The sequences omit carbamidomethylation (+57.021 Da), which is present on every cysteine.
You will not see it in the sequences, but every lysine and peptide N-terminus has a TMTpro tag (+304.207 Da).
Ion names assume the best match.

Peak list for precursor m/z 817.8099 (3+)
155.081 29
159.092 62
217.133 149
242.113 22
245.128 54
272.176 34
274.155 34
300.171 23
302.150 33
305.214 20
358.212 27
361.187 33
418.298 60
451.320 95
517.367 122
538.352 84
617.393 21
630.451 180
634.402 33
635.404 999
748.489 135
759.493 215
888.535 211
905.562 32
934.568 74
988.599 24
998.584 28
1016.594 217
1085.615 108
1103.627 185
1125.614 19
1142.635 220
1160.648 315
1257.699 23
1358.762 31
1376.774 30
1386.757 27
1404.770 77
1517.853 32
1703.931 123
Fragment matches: 451.320: y(1), 538.352: y(2), 635.404: y(3), 748.489: y(4), 934.568: y(5), 418.298: b(1), 517.367: b(2), 630.451: b(3), 759.493: b(4), 888.535: b(5), 1016.594: b(6), 1103.627: b(7), 1160.648: b(8), 1257.699: b(9), 1404.770: b(10), 1517.853: b(11), 1703.931: b(12), 617.393: y(3)-H2O, 998.584: b(6)-H2O, 1085.615: b(7)-H2O, 1142.635: b(8)-H2O, 1386.757: b(10)-H2O, 988.599: a(6), 1376.774: a(10), 155.081: GP internal, 217.133: PF-CO internal, 242.113: SGP internal, 245.128: PF internal, 272.176: IW-CO internal, 300.171: IW internal, 302.150: GPF internal, 358.212: PFI internal, 159.092: imm W, 305.214: whole tag
Likeliest peptide: LVIEEQSGPFIWIPSK
Posterior probability: 99%
Formula: C104[13C]14H185N21[15N]4O30
Intensity explained: 96%
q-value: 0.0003
Organism: Rattus norvegicus

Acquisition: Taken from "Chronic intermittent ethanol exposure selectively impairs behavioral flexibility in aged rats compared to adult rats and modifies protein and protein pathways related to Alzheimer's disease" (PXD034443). Species: Rattus norvegicus. Sample details: material: hippocampus; time: aged (70 weeks old at start); tmt mix: ethanol gavage and water gavage rats; fraction: 13. The sample was digested using trypsin. The instrument used was Q Exactive HF.